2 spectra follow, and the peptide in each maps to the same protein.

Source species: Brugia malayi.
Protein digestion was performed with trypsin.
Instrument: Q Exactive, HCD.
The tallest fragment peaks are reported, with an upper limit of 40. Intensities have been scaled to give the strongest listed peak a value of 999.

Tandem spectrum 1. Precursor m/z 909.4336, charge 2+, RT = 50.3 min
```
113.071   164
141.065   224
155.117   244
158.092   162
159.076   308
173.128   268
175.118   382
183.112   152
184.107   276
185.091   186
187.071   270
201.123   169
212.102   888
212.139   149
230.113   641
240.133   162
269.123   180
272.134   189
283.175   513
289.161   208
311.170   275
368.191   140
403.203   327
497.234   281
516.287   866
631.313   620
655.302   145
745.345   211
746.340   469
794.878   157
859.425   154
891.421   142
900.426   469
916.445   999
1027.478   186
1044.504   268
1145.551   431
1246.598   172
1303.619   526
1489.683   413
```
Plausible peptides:
1. AGTVGEGTTQGLDDLNNR: 99%
Fragment assignments:
int. GT-H2O 141.065
y1-NH3 158.092
int. GT 159.076
int. TV-CO 173.128
y1 175.118
int. TV-H2O 183.112
int. GE 187.071
int. TV 201.123
b3-H2O 212.102
b3 230.113
y2-NH3 272.134
y2 289.161
b4-H2O 311.170
b5-H2O 368.191
y3 403.203
b6-H2O 497.234
y4 516.287
y5 631.313
b8-H2O 655.302
y14++ 745.345
y6 746.340
y15++ 794.878
y7 859.425
p-H2O++ 900.426
y8 916.445
y9-NH3 1027.478
y9 1044.504
y10 1145.551
y11 1246.598
y12 1303.619
y14 1489.683

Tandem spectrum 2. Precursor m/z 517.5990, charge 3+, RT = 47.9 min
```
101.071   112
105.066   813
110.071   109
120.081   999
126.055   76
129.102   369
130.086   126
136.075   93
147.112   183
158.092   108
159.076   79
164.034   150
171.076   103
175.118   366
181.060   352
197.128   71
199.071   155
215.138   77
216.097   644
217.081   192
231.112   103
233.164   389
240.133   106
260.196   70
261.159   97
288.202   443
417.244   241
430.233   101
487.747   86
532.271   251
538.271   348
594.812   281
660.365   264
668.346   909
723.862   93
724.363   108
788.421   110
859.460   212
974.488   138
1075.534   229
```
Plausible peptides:
1. SQFLTDAQKDELR: 99%
Fragment assignments:
Q immonium 101.071
F immonium 120.081
y1-NH3 158.092
y1 175.118
int. LT-H2O 197.128
b2-NH3 199.071
int. LT 215.138
b2 216.097
int. TD 217.081
int. FL-CO 233.164
int. FL 261.159
y2 288.202
y3 417.244
y7++ 430.233
y8++ 487.747
y4 532.271
y9++ 538.271
y10++ 594.812
y5 660.365
y11++ 668.346
y12-NH3++ 723.862
y12-NH3++ M+1 724.363
y6 788.421
y7 859.460
y8 974.488
y9 1075.534

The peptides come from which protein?
Fructose-bisphosphate aldolase (bma-aldo-1, A0A0H5S7G0).

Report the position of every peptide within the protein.
SQFLTDAQKDELR (5-17), AGTVGEGTTQGLDDLNNR (117-134).

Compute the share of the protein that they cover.
31 of the 363 residues, or 9%.